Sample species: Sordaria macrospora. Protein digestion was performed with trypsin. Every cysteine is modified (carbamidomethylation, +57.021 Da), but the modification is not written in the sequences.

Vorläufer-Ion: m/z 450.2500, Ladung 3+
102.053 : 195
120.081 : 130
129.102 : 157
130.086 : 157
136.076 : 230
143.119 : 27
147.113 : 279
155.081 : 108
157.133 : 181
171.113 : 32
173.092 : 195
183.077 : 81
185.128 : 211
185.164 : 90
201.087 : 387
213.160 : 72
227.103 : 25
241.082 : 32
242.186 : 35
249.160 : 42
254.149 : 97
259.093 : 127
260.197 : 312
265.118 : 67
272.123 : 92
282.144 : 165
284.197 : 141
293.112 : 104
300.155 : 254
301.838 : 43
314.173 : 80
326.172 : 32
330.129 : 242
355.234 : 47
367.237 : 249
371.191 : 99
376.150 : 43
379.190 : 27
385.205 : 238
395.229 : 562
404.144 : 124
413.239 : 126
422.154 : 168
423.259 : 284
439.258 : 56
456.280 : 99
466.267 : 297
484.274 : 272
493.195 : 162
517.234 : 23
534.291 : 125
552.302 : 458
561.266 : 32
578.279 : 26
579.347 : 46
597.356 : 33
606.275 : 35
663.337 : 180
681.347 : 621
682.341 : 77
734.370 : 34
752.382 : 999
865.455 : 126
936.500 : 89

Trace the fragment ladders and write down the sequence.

Taking the precursor at m/z 450.2500 with its charge of 3+, we get a neutral mass of 1347.728 Da.

y series, C-terminal residue first, counted from water plus a proton (19.018):
y1 147.113: +128.095 = K
y2 260.197: +113.084 = L/I
y3 423.259: +163.062 = Y
y4 552.302: +129.043 = E
y5 681.347: +129.045 = E
y6 752.382: +71.035 = A
y7 865.455: +113.073 = L/I
y8 936.500: +71.045 = A
Going from the last y ion to the whole peptide (MH+): 412.24 = a gap, left open

b-ion ladder, read starting at the N-terminus, from a single proton (1.007):
b2 201.087: +200.080 = a gap, perhaps A + E
b3 300.155: +99.068 = V
b4 413.239: +113.084 = L/I
b5 484.274: +71.035 = A
b6 597.356: +113.082 = L/I

These singly charged ions give only part of the sequence: <200.080>VLALAEEYLK. L stands for leucine or isoleucine, which have the same mass.

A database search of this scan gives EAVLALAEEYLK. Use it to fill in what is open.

200.080 Da is EA, whose residues add up to 200.080.
Calculated mass 1347.729 Da; observed 1347.728 Da.

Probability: 99%
Fragment matches: y1-H2O = 129.102 | y1-NH3 = 130.086 | immonium Y = 136.076 | int AV-CO = 143.119 | y1 = 147.113 | int LA-CO = 157.133 | int AV = 171.113 | a2 = 173.092 | b2-H2O = 183.077 | int LA = 185.128 | int VL-CO = 185.164 | b2 = 201.087 | int VL = 213.160 | int EE-H2O = 241.082 | y2-H2O = 242.186 | int EE = 259.093 | y2 = 260.197 | int EY-CO = 265.118 | b3-H2O = 282.144 | int AVL = 284.197 | int EY = 293.112 | b3 = 300.155 | int LAE = 314.173 | int AEE = 330.129 | int AVLA = 355.234 | int ALAE = 385.205 | b4-H2O = 395.229 | int EEY-H2O = 404.144 | b4 = 413.239 | int EEY = 422.154 | y3 = 423.259 | a5 = 456.280 | b5-H2O = 466.267 | b5 = 484.274 | int AEEY = 493.195 | y4-H2O = 534.291 | y4 = 552.302 | b6-H2O = 579.347 | b6 = 597.356 | y5-H2O = 663.337 | y5 = 681.347 | y6-H2O = 734.370 | y6 = 752.382 | y7 = 865.455 | y8 = 936.500